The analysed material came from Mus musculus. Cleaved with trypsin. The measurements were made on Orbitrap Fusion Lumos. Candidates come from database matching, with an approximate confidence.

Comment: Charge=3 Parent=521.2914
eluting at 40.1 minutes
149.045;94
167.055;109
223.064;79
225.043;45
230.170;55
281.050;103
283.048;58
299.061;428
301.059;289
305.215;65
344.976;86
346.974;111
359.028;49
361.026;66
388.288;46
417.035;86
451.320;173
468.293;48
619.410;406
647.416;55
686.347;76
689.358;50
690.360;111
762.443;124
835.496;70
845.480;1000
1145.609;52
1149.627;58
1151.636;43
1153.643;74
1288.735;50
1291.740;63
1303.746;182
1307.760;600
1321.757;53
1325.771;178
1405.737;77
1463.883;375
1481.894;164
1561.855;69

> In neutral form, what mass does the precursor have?
1560.852 Da, calculated as (m/z − 1.00728) × 3.

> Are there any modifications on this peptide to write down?
Affirmative: a TMTpro tag on the N-terminus, phosphorylation on T5 and a TMTpro tag on K8.

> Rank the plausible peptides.
(tmtpro)-SVRDT(ph)PAK(tmtpro) [confident, 99%]

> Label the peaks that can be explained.
305.215	tag ion
451.320	y1
619.410	y3
647.416	b3
762.443	b4
845.480	b5-H3PO4
1561.855	precursor

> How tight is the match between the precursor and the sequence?
The m/z should be 521.2913 in theory, so the error is +0.1 ppm.

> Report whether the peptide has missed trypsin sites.
Cleavage did not occur after R3; the total is 1.